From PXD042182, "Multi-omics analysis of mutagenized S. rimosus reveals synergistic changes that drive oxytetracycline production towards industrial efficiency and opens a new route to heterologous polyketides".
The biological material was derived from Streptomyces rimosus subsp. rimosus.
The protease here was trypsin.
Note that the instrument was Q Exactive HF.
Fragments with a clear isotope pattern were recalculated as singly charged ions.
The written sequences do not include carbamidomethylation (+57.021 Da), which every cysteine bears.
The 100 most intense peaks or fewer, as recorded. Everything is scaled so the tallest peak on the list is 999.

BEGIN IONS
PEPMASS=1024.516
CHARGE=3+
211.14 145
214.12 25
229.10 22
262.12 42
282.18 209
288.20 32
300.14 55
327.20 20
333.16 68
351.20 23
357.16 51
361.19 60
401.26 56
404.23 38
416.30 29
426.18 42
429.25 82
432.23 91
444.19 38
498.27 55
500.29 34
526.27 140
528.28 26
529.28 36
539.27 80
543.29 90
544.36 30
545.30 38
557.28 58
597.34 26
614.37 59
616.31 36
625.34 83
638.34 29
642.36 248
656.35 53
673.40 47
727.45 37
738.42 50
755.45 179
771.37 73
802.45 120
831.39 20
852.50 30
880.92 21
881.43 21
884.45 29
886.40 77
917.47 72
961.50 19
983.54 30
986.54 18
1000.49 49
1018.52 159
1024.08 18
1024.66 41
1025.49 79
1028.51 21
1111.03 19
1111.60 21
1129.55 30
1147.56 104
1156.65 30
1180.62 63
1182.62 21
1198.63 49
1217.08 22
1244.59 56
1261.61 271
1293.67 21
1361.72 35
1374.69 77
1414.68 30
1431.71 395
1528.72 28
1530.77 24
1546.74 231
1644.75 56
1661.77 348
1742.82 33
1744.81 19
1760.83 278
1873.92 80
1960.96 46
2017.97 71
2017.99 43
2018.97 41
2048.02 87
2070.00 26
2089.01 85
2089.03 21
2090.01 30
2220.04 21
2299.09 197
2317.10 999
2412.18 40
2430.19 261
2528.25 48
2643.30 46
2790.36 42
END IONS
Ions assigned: {"288.20": "y2 +LR", "416.30": "y3 +K", "544.36": "y4 +Q", "673.40": "y5 +E", "802.45": "y6 +E", "917.47": "y7 +D", "1018.52": "y8 +T", "1147.56": "y9 +E", "1261.61": "y10 +N", "1374.69": "y11 +L", "1431.71": "y12 +G", "1546.74": "y13 +D", "1661.77": "y14 +D", "831.39": "y14^2+", "1760.83": "y15 +V", "880.92": "y15^2+", "1873.92": "y16 +I", "1960.96": "y17 +S", "2017.97": "y18 +G", "2089.01": "y19 +A", "2220.04": "y20 +M", "2317.10": "y21 +P", "2430.19": "y22 +L", "2643.30": "y24 +NV", "2790.36": "y25 +F", "211.14": "b2 +PI", "282.18": "b3 +A", "429.25": "b4 +F", "543.29": "b5 +N", "642.36": "b6 +V", "755.45": "b7 +L", "852.50": "b8 +P", "983.54": "b9 +M", "1111.60": "b11 +AG", "1198.63": "b12 +S", "1129.55": "y9-H2O", "1244.59": "y10-NH3", "1414.68": "y12-NH3", "1528.72": "y13-H2O", "1644.75": "y14-NH3", "1742.82": "y15-H2O", "1000.49": "y18-H2O^2+", "2299.09": "y21-H2O", "2412.18": "y22-H2O", "526.27": "b5-NH3", "625.34": "b6-NH3", "738.42": "b7-NH3", "1180.62": "b12-H2O", "401.26": "a4", "614.37": "a6", "727.45": "a7", "214.12": "int. NV", "229.10": "int. PM", "262.12": "int. FN", "300.14": "int. PMA", "327.20": "int. NVL", "333.16": "int. AFN", "357.16": "int. PMAG", "361.19": "int. FNV", "432.23": "int. AFNV", "444.19": "int. PMAGS", "557.28": "int. PMAGSI", "881.43": "y15^2+ M+1", "2018.97": "y18 M+1", "2090.01": "y19 M+1"}
Assignment: PIAFNVLPMAGSIVDDGLNETDEEQKLR (0.99)
Backbone bonds with an ion: 25 of 27
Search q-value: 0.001
Protein's organism: Streptomyces rimosus
Order taken from the database: P1-I2, L27-R28